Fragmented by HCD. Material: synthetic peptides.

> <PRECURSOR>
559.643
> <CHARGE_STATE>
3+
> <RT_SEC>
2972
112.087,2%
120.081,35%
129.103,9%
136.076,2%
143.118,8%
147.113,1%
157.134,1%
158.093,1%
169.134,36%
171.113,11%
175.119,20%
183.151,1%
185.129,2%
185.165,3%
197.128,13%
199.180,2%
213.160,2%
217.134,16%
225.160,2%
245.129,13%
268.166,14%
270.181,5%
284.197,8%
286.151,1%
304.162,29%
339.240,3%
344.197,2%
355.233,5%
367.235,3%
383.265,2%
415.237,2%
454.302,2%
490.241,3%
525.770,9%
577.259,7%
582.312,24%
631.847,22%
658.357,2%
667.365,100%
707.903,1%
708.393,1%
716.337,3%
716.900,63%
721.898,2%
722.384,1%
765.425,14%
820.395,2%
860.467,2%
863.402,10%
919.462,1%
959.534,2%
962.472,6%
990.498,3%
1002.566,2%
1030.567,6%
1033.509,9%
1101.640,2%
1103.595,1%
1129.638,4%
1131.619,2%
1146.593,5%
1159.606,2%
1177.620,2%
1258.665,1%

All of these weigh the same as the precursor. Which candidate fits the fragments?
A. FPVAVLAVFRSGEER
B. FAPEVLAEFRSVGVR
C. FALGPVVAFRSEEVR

A

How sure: 99%
Marked peaks:
667.365 → y12++
716.900 → y13++
169.134 → PV-CO internal
120.081 → F immonium
304.162 → y2
582.312 → y10++
631.847 → y11++
175.119 → y1
217.134 → a2
268.166 → PVA internal
765.425 → y14++
197.128 → PV internal
245.129 → b2
171.113 → VA internal
863.402 → y7-NH3
1033.509 → y9-NH3
525.770 → y9++
284.197 → AVL internal
143.118 → VA-CO internal
577.259 → y5
962.472 → y8-NH3
270.181 → VAV internal
1146.593 → y10-NH3
355.233 → AVLA internal
367.235 → PVAV internal
716.337 → y6-NH3
185.165 → VL-CO internal
185.129 → LA internal
415.237 → b4
344.197 → b3
112.087 → R-NH3 immonium
213.160 → VL internal
383.265 → VAVL internal
658.357 → y12-H2O++
158.093 → y1-NH3
157.134 → LA-CO internal
708.393 → y13-NH3++
286.151 → y2-H2O